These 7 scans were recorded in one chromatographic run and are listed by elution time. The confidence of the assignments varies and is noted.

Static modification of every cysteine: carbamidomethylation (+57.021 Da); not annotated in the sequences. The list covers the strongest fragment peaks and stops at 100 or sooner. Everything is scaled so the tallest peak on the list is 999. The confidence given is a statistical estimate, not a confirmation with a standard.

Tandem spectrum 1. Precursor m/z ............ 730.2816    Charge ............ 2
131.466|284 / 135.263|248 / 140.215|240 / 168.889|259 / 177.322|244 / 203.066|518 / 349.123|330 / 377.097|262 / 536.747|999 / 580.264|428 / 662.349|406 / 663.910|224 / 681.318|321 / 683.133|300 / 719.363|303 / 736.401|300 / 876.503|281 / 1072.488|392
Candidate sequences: {"SDSPES(+79.97)DTEREK": "90%"}
Modifications: phosphorylation on S6
Elemental formula: C53H87N16O30P
Source protein: Pre-mRNA-processing factor 40 homolog A (Prpf40a, Q9R1C7)
Taxon: Mus musculus
Labelled peaks: 536.747 is y9-H3PO4 2+; 203.066 is b2; 580.264 is y10-H3PO4 2+; 662.349 is y5; 1072.488 is y9-H3PO4

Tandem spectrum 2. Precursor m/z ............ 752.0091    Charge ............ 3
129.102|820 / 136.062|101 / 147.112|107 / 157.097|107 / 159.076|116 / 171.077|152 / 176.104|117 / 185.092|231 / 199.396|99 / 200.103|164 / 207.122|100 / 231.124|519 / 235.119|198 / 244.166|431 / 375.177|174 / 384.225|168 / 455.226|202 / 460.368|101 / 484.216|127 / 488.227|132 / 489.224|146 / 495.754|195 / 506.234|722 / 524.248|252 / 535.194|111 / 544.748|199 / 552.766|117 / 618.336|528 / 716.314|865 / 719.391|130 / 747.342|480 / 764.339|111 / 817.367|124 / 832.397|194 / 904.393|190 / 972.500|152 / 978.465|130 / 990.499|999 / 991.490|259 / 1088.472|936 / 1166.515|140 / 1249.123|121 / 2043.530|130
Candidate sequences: {"EEKHPASAQSTPSSTPHAS(+79.97)PK": "99%"}
Modifications: phosphorylation on S19
Elemental formula: C91H145N28O37P
Labelled peaks: 990.499 is y10-H3PO4; 1088.472 is y10; 716.314 is y6; 129.102 is y1-H2O; 506.234 is b4-H2O; 618.336 is y6-H3PO4; 244.166 is y2; 524.248 is b4; 185.092 is b3-H2O 2+; 455.226 is int(PASAQ); 544.748 is y10 2+; 235.119 is int(HP); 495.754 is y10-H3PO4 2+; 832.397 is b8-H2O; 904.393 is y8; 384.225 is y4-H3PO4; 200.103 is int(AQ); 719.391 is y7-H3PO4; 978.465 is b9; 817.367 is y7; 159.076 is int(AS); 157.097 is y3-H3PO4 2+; 147.112 is y1; 207.122 is int(HP-CO)

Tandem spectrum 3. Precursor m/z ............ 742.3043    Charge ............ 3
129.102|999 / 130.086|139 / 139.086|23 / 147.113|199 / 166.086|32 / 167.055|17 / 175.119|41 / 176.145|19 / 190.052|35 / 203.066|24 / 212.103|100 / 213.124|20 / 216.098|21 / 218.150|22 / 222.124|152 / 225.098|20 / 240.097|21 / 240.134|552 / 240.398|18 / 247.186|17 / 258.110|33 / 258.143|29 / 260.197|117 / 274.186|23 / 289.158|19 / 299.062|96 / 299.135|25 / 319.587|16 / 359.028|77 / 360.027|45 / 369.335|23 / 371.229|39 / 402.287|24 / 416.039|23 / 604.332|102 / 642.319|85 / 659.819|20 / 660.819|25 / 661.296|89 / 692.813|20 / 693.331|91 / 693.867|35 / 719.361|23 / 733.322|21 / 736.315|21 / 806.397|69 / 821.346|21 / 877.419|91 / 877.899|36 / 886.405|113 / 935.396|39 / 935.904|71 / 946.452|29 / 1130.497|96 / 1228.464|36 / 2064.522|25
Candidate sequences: {"EKPNSGGTKS(+79.97)DS(+79.97)ASDSQEIK": "50%", "EKPNS(+79.97)GGTKSDS(+79.97)ASDSQEIK": "20%", "EKPNS(+79.97)GGTKS(+79.97)DSASDSQEIK": "5%", "EKPNSGGT(+79.97)KSDS(+79.97)ASDSQEIK": "5%", "other": "20%"}
Too few site-determining ions to place the modification firmly.
Source protein: Glycylpeptide N-tetradecanoyltransferase 2 (Nmt2, O70311)
Taxon: Mus musculus
Labelled peaks under the best match: 129.102 is y1-H2O; 240.134 is b2-H2O; 147.113 is y1; 130.086 is y1-NH3; 260.197 is y2; 604.332 is y5; 877.419 is y8; 935.904 is y18-H3PO4 2+ M+1; 806.397 is y7; 371.229 is y3-H2O; 935.396 is y18-H3PO4 2+; 1228.464 is y11-H3PO4; 946.452 is y9-H3PO4; 258.143 is b2; 299.135 is int(PNS); 719.361 is y6; 216.098 is int(GGT); 736.315 is precursor-H2O 3+

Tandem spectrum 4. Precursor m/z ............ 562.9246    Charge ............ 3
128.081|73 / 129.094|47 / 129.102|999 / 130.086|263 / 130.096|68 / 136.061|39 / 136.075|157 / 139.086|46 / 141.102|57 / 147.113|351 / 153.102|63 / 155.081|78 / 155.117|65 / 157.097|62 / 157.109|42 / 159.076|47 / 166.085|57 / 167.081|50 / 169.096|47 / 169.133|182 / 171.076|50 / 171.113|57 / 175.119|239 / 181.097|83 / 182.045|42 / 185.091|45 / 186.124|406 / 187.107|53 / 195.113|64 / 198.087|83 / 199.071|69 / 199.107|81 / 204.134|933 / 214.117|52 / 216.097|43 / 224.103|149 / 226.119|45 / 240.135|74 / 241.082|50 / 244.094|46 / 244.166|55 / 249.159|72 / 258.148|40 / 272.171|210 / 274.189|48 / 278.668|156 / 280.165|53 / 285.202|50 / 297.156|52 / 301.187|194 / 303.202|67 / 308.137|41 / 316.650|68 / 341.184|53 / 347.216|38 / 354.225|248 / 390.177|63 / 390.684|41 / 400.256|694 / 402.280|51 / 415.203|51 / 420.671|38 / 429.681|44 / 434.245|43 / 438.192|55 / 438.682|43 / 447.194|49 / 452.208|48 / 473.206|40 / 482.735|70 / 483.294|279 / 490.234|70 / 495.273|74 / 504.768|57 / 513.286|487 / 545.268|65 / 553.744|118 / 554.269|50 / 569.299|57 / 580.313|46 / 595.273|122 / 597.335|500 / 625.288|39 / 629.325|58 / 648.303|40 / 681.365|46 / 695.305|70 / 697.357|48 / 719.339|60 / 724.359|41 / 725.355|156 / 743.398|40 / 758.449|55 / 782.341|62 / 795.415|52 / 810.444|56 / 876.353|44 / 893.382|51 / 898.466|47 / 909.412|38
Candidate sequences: {"KRS(+79.97)PTENVNT(+79.97)PVGK": "98%"}
Modifications: phosphorylation on S3 and phosphorylation on T10
Elemental formula: C64H113N21O28P2
Source protein: MAP kinase-activating death domain protein (Madd, Q80U28)
Taxon: Mus musculus
Labelled peaks: 129.102 is y1-H2O; 204.134 is y2; 400.256 is y4; 597.335 is y6-H3PO4; 186.124 is y2-H2O; 147.113 is y1; 483.294 is y5-H3PO4; 130.086 is y1-NH3; 354.225 is b3-H3PO4; 595.273 is b10-H3PO4 2+; 553.744 is b9 2+; 181.097 is int(PT-H2O); 199.107 is int(PT); 695.305 is y6; 316.650 is b5-H2O 2+; 303.202 is y3; 390.177 is b6 2+; 157.097 is int(VG); 569.299 is y11-H3PO4 2+; 504.768 is b9-H3PO4 2+; 171.113 is int(PT-CO); 810.444 is y8-H3PO4; 438.192 is b7-H2O 2+; 187.107 is y2-NH3; 341.184 is b6-H3PO4 2+; 214.117 is int(NV); 795.415 is b7-H3PO4; 893.382 is b7; 285.202 is b2; 447.194 is b7 2+; 452.208 is b3; 244.094 is int(EN); 681.365 is b6-H3PO4; 876.353 is b7-NH3; 216.097 is int(EN-CO); 438.682 is b7-NH3 2+

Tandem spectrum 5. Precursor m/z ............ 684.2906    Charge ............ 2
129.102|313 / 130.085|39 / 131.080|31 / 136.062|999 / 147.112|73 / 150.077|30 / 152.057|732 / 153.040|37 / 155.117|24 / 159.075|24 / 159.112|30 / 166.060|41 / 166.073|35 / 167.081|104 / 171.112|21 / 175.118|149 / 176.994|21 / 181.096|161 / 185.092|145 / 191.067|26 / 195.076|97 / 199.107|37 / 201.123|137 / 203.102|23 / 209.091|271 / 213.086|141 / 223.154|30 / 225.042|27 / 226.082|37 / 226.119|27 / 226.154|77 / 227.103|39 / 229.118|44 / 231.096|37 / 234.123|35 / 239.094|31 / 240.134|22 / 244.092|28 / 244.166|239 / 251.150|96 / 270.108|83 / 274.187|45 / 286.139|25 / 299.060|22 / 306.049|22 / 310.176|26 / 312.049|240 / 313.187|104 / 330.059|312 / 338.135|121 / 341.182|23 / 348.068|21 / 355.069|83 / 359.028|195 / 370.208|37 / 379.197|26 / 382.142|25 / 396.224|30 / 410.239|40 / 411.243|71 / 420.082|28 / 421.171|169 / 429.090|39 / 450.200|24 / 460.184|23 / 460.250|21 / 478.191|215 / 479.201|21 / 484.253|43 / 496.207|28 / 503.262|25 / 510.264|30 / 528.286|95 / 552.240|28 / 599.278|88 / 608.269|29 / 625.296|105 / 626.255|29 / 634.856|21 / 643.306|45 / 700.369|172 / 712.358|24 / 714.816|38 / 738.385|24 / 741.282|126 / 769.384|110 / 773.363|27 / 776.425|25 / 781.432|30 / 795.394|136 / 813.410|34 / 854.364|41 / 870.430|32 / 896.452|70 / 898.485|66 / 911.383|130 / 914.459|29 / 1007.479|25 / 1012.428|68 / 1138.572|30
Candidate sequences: {"EPETGLDNTS(+79.97)PK": "95%"}
Modifications: phosphorylation on S10
Elemental formula: C53H87N14O26P
Source protein: Cyclin-G-associated kinase (Gak, Q99KY4)
Taxon: Mus musculus
Labelled peaks: 129.102 is y1-H2O; 209.091 is b2-H2O; 244.166 is y2; 911.383 is y8; 741.282 is y6; 338.135 is b3-H2O; 313.187 is y3-H3PO4; 226.154 is y2-H2O; 147.112 is y1; 1012.428 is y9; 643.306 is y6-H3PO4; 854.364 is y7; 227.103 is b2; 130.085 is y1-NH3; 199.107 is a2; 813.410 is y8-H3PO4; 914.459 is y9-H3PO4; 626.255 is y5; 496.207 is b5-H2O

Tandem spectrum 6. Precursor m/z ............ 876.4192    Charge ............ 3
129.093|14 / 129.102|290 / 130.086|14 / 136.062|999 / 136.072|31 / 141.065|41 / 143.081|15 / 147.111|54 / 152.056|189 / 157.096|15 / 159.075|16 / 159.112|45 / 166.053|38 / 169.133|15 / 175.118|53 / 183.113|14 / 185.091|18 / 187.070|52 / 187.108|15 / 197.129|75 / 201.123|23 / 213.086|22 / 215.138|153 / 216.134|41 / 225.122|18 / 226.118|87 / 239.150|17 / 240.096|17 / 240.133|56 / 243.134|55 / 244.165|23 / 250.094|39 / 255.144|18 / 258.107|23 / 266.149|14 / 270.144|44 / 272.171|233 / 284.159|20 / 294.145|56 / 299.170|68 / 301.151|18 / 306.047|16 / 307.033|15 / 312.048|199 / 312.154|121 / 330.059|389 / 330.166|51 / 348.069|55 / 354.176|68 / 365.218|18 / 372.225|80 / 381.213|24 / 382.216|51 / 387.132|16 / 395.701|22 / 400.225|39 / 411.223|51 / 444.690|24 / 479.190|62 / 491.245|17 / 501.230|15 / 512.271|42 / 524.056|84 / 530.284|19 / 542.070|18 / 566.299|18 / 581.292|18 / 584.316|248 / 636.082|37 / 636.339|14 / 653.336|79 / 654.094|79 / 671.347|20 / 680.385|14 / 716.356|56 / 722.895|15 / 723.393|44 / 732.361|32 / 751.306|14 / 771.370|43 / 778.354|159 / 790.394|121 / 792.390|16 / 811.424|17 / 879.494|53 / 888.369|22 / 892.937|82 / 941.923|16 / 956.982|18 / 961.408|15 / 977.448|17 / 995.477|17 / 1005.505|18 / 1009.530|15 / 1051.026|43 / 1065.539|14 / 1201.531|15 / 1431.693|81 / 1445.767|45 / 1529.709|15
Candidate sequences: {"ELSVTSKPQQPSESQLHS(+79.97)PSQPR": "99%"}
Modifications: phosphorylation on S18
Elemental formula: C107H176N33O42P
Source protein: Transcription termination factor 2 (Ttf2, Q5NC05)
Taxon: Mus musculus
Labelled peaks: 584.316 is y5; 272.171 is y2; 215.138 is a2; 312.154 is b3-H2O; 790.394 is y7-H3PO4; 892.937 is y16-H3PO4 2+; 1431.693 is y13-H3PO4; 653.336 is y6-H3PO4; 354.176 is int(PQQ); 716.356 is y13-H3PO4 2+; 243.134 is b2; 175.118 is y1; 330.166 is b3; 411.223 is b4-H2O; 1051.026 is y19-H3PO4 2+; 512.271 is b5-H2O; 400.225 is y3; 444.690 is y7 2+; 888.369 is y7; 395.701 is y7-H3PO4 2+; 530.284 is b5; 225.122 is b2-H2O; 255.144 is y2-NH3; 956.982 is y17-H3PO4 2+; 566.299 is y5-H2O; 941.923 is y16 2+; 501.230 is y8 2+; 751.306 is y6; 1065.539 is b20-H3PO4 2+

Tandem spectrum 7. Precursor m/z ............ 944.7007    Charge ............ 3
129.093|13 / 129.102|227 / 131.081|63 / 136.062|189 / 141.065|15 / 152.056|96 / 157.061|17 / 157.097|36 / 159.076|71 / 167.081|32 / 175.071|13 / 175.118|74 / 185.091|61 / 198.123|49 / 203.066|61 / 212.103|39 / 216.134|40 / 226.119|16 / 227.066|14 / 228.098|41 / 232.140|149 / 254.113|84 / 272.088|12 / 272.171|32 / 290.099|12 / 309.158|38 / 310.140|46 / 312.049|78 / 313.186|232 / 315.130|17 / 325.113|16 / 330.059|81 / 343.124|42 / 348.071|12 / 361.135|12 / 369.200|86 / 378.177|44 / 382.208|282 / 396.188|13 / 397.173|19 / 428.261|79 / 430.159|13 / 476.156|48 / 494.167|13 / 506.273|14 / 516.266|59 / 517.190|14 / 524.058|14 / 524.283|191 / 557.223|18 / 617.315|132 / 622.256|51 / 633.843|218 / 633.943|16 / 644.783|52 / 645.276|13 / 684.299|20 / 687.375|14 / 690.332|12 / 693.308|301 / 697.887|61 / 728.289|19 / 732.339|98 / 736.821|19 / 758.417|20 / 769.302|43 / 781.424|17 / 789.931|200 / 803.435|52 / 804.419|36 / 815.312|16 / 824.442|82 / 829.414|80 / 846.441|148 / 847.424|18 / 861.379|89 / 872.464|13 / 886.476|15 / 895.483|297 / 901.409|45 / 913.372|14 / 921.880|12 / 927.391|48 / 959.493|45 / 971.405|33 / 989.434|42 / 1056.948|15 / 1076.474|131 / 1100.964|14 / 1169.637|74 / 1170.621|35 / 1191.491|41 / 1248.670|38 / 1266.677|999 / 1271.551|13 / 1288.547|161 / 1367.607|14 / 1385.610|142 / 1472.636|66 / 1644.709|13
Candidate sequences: {"GTSDSSSGNVS(+79.97)EGDSPPDSQEDTFHGR": "98%"}
Modifications: phosphorylation on S11
Elemental formula: C108H163N34O54P
Source protein: PHD finger protein 10 (Phf10, Q9D8M7)
Taxon: Mus musculus
Labelled peaks: 693.308 is y12 2+; 1288.547 is y11; 232.140 is y2; 1385.610 is y12; 617.315 is y5; 1076.474 is y9; 732.339 is y6; 861.379 is y7; 369.200 is y3; 175.118 is y1; 159.076 is b2; 1472.636 is y13; 131.081 is a2; 516.266 is y4; 644.783 is y11 2+; 310.140 is int(PPD); 343.124 is b4-H2O; 989.434 is y8; 1191.491 is y10; 228.098 is b3-H2O; 309.158 is y5 2+; 971.405 is y18-H3PO4 2+; 684.299 is y12-H2O 2+; 736.821 is y13 2+; 397.173 is int(DSPP); 1056.948 is y20-H3PO4 2+; 141.065 is b2-H2O; 1367.607 is y12-H2O; 517.190 is b6-H2O; 1644.709 is y15; 430.159 is b5-H2O; 290.099 is int(SDS); 272.088 is int(SDS-H2O); 361.135 is b4; 921.880 is y17-H3PO4 2+

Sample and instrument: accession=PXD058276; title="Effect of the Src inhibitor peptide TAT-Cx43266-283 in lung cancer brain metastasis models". Organism of origin: Mus musculus. Protein digestion was performed with trypsin. Data acquired on Q Exactive.